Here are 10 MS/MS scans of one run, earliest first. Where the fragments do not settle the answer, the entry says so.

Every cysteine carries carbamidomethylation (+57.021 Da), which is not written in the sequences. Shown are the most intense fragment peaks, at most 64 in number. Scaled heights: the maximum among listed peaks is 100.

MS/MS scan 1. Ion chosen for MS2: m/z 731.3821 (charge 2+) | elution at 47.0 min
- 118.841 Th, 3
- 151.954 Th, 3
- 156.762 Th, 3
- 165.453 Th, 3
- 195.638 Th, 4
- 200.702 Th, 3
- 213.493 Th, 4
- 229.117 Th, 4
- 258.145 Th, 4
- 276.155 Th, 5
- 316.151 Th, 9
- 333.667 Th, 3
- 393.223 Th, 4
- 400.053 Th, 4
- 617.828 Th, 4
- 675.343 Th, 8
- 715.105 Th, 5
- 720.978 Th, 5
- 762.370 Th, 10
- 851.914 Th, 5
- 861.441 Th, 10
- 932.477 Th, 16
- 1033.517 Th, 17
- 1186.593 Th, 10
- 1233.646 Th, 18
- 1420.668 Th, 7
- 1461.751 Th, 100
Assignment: IDSLTAVSRQDEK (confidence 0.99)
Explained peaks:
1461.751	p
1233.646	y11
1033.517	y9
932.477	y8
861.441	y7
762.370	y6
1186.593	b11
316.151	b3
675.343	y5
276.155	y2
258.145	y2-18
229.117	b2

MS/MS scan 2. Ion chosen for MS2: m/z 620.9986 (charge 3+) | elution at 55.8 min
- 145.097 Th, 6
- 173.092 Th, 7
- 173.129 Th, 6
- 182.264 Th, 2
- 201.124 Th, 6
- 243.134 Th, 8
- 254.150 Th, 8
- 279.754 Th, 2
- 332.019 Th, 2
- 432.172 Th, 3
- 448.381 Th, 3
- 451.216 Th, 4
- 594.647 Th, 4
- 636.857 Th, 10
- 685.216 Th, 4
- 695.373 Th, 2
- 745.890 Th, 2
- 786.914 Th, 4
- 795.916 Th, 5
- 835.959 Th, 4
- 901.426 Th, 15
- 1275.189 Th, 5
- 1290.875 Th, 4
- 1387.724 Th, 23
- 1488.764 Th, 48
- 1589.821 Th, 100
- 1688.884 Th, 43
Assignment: ATVTTDNVAALRQGTSGAK (confidence 0.90)
Explained peaks:
1589.821	y16
1488.764	y15
1688.884	y17
1387.724	y14
636.857	y13(2+)
254.150	b3-18
173.092	b2
201.124	y2-17
145.097	a2
432.172	internal TTDN

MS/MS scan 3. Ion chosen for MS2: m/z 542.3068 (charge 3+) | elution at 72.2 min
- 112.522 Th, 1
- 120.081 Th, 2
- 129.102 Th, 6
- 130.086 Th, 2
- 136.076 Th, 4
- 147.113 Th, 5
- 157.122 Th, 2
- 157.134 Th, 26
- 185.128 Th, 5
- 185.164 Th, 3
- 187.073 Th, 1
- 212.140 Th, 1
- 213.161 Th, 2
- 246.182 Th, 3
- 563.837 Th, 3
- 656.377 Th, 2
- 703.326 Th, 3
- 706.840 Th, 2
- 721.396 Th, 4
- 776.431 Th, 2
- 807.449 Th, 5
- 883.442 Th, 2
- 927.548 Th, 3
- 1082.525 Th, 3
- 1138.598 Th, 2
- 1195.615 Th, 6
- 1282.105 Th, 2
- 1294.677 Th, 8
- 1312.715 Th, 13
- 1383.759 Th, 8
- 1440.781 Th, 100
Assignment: AIGAGELSPRDQALVK (confidence 0.90)
Explained peaks:
1440.781	y14
157.134	a2
1312.715	y12
1383.759	y13
1195.615	b12
129.102	y1-18
185.128	b2
147.113	y1
246.182	y2
185.164	internal LV-28
563.837	y10(2+)
130.086	y1-17
213.161	internal LV
187.073	internal GE

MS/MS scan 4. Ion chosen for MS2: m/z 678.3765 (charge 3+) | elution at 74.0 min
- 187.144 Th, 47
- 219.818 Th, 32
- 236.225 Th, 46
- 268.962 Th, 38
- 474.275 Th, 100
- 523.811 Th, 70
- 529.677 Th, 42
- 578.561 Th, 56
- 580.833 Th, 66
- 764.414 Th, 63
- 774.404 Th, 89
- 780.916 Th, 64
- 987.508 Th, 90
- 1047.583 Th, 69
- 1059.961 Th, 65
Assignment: RVKHPSEIVNVGDEINVK (confidence 0.90)
Explained peaks:
474.275	b8(2+)
987.508	y9
774.404	y7
523.811	b9(2+)
580.833	b10(2+)
780.916	b14(2+)

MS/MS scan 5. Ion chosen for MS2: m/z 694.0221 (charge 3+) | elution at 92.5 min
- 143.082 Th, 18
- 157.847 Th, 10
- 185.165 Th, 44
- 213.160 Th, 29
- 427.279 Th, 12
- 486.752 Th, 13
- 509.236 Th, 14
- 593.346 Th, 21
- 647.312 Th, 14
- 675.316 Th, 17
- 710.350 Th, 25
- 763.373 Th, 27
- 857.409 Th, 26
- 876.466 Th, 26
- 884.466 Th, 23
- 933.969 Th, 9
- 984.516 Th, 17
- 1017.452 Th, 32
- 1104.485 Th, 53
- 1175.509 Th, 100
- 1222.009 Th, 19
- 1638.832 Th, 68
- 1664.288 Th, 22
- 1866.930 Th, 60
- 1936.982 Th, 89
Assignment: AAADLISRDAPDYQYLAAR (confidence 0.90)
Explained peaks:
1638.832	y14
1866.930	y16
763.373	y13(2+)
876.466	y15(2+)
884.466	y7
593.346	y5
143.082	b2
984.516	b10
933.969	y16(2+)

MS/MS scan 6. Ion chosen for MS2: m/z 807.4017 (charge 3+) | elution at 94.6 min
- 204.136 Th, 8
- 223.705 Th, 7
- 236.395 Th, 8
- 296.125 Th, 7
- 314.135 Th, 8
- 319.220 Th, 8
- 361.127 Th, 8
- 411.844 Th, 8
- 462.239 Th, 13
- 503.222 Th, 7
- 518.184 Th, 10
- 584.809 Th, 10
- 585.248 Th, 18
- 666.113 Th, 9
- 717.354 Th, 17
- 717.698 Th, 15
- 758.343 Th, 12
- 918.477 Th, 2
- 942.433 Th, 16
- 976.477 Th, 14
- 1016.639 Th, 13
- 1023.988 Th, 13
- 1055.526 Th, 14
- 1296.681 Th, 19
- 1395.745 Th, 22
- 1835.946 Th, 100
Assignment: VGDPTDPNTQVGALISQQHWEK (confidence 0.90)
Explained peaks:
1835.946	y16
1395.745	y12
1296.681	y11
585.248	b6
942.433	y7
1055.526	y8
462.239	y3
584.809	y9(2+)
314.135	internal DPT
296.125	internal DPT-18
918.477	y16(2+)

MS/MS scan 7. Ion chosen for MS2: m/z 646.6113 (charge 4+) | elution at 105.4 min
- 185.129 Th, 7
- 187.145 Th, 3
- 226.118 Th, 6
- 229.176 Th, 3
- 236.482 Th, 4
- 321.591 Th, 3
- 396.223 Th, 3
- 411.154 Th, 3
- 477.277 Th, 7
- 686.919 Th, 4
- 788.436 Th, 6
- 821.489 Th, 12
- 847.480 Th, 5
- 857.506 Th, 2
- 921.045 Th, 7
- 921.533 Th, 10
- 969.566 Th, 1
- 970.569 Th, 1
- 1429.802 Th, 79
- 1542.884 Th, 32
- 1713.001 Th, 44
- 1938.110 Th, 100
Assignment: ALADAGFPQAVIPPHERPFIPALR (confidence 0.90)
Explained peaks:
1938.110	y17
1429.802	y12
1713.001	y15
1542.884	y13
821.489	y14(2+)
185.129	b2
921.045	y16(2+)
477.277	y12(3+)
226.118	internal PQ
396.223	internal PQAV
969.566	y17(2+)

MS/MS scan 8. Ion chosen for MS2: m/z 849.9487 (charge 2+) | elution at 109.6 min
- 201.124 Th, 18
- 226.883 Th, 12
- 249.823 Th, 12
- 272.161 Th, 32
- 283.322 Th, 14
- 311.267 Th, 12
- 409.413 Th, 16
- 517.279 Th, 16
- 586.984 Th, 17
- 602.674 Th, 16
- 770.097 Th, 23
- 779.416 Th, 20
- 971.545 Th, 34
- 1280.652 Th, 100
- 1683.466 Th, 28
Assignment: SIAFPAISTGVYGYPR (confidence 0.60)
Explained peaks:
1280.652	y12
272.161	b3
201.124	b2

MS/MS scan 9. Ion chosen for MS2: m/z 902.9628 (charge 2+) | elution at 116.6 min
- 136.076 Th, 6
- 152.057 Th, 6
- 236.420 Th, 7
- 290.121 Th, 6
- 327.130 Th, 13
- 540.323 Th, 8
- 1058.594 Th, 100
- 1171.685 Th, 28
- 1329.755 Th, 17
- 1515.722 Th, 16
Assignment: ADSAMSALPVLMVTAEAK (confidence 0.60)
Explained peaks:
1058.594	y10
1171.685	y11
1329.755	y13
327.130	b4-18
540.323	internal PVLMV

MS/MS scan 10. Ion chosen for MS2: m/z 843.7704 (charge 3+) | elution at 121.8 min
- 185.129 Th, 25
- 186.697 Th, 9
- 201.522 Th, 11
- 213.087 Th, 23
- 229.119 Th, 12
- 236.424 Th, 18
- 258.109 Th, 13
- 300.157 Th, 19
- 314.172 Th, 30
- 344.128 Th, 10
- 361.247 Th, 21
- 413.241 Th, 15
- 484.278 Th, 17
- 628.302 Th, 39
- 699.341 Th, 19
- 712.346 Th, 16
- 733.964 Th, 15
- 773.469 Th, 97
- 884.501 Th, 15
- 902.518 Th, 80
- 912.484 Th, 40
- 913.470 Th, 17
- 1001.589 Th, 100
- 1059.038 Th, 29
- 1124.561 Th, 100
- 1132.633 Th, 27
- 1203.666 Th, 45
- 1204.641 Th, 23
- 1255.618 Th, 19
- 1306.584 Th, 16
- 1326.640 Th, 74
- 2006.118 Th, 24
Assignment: ALEVADKANPDMAAMVEGIELTLK (confidence 0.99)
Explained peaks:
1001.589	y9
1124.561	b11
902.518	y8
1326.640	b13
1203.666	y11
912.484	b9
628.302	b12(2+)
314.172	b3
1059.038	y20(2+)
1132.633	y10
185.129	b2
213.087	internal PD
361.247	y3
699.341	b14(2+)
300.157	internal EVA
484.278	b5
413.241	b4
229.119	internal EV
344.128	internal PDM

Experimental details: Sample: Salmonella enterica subsp. enterica serovar Typhimurium str. 14028S. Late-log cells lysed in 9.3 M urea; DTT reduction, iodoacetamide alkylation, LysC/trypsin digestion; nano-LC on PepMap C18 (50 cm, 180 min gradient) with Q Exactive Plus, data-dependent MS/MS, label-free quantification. Sample conditions: strain: 14028s (NCTC 12023); genotype: wild type; material: whole cell lysate; treatment: growth temperature 20 °C; medium: LB medium. Proteolytic enzyme: trypsin.